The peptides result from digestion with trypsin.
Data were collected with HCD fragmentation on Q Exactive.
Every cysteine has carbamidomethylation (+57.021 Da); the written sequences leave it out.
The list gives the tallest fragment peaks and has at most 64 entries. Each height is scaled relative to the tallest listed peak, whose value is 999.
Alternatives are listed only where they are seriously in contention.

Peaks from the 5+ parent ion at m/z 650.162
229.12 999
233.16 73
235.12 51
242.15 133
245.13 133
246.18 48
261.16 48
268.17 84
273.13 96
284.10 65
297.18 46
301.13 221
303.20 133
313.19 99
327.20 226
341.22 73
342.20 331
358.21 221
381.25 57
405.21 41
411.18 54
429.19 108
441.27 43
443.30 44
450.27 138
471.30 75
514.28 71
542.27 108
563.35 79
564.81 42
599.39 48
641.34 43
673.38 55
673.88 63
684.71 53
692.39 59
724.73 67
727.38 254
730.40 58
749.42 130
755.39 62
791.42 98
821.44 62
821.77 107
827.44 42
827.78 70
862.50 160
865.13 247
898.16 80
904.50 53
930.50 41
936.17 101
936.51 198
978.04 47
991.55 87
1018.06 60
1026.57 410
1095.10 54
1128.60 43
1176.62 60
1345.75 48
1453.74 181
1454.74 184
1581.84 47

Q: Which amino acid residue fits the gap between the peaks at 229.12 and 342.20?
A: Subtraction gives 113.08, which matches the residue mass of leucine or isoleucine (L/I) (113.08).

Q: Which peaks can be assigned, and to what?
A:
- b2+, 229.12
- y18++, 1026.57
- b3+, 342.20
- y13++, 727.38
- y22+++, 865.13
- int. LVN, 327.20
- int. PFL, 358.21
- int. YH, 301.13
- y24+++ 13C, 936.51
- y13+ 13C, 1454.74
- y13+, 1453.74
- y8+, 862.50
- y4+, 450.27
- int. LQ, 242.15
- y3+, 303.20
- int. PF, 245.13
- y7+, 749.42
- int. LQYH, 542.27
- int. QYH, 429.19
- y24+++, 936.17
- int. VNV, 313.19
- y14++, 791.42
- int. YH-CO, 273.13
- y9+, 991.55
- y23+++, 898.16
- y5+, 563.35
- int. PFLI, 471.30
- int. FL-CO, 233.16
- int. VLQ, 341.22
- y21+++ 13C, 827.78
- y18-NH3++, 1018.06
- y20++, 1176.62
- y19+++, 730.40
- y19++, 1095.10
- y18+++, 684.71
- y16++, 904.50
- int. HP, 235.12
- int. FL, 261.16
- int. PFLIK, 599.39
- y2+, 246.18
- y14+, 1581.84
- y17++, 978.04
- b4+, 441.27
- y10+, 1128.60
- y10++, 564.81
- y21+++, 827.44
- int. LQY, 405.21

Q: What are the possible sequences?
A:
- DLLVNVLQYHPFLIKPNNHELGEIFGVK	0.99